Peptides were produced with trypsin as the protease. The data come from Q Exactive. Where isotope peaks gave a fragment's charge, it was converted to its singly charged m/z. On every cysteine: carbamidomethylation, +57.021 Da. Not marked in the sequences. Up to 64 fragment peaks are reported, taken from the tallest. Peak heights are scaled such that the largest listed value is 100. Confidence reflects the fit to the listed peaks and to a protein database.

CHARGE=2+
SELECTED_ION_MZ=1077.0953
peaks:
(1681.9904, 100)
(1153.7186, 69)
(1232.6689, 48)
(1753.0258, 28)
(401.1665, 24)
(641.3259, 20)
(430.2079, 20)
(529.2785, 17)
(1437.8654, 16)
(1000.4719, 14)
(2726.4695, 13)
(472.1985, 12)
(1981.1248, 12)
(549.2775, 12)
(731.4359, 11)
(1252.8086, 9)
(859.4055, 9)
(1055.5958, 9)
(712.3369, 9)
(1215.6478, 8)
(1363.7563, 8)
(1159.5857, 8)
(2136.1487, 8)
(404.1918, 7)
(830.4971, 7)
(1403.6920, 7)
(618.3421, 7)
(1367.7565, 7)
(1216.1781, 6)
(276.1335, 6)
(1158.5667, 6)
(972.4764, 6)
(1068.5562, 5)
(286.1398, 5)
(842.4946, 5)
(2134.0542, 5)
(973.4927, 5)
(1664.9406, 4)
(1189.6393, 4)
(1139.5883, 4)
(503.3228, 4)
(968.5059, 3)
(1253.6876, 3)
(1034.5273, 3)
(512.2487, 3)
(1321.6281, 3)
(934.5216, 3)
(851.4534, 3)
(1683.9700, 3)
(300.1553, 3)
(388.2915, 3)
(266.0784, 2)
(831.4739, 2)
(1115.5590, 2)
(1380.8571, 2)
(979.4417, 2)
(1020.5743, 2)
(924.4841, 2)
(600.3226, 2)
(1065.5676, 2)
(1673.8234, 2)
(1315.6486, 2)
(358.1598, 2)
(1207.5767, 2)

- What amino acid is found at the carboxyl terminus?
  K, that is, lysine.

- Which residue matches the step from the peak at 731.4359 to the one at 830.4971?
  Taking the difference yields 99.0612, in agreement with valine (V), residue mass 99.0684.

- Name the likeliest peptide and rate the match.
  1) (+43.01)-EIDAPFGQVPLLVIDDKIK (90%)

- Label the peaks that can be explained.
  b2 286.14, IDA internal 300.16, y3 388.29, b3 401.17, PFGQ internal 430.21, b4 472.20, y4 503.32, PFGQV internal 529.28, y5 618.34, y6 731.44, y7 830.50, y17^2 934.52, a9 972.48, b9 1000.47, y10 1153.72, y12 1380.86, y13 1437.87, y15 1681.99, y16 1753.03, y18 1981.12